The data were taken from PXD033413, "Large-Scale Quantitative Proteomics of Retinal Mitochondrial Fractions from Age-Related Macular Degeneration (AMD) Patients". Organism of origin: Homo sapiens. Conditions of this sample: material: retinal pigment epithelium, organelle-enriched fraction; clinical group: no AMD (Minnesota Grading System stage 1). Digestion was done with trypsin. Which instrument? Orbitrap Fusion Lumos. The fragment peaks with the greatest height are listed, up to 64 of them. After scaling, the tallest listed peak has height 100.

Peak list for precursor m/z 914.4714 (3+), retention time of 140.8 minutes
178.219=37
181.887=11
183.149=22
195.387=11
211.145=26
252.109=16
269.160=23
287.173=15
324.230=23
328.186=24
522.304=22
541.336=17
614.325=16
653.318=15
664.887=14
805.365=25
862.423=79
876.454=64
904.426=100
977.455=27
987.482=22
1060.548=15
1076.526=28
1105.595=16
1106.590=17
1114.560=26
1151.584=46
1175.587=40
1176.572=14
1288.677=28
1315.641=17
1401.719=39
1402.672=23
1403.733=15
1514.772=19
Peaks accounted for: [(269.160, "y2 +HL"), (522.304, "y5 +GPV"), (876.454, "y9"), (1151.584, "y11 +FQ"), (1514.772, "y14 +LSY"), (252.109, "b2 +HN"), (805.365, "b9"), (904.426, "b10 +V"), (1114.560, "b12 +PL"), (614.325, "b13(2+) +L"), (987.482, "y10-NH3"), (324.230, "int. PLL")]
Likeliest peptide: HNPGGPSSAVPLLLSYFQGPEAGPVHL (90%)
Formula: C126H189N33O36
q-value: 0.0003
Protein's organism: Homo sapiens
Specificity: one end was not made by the enzyme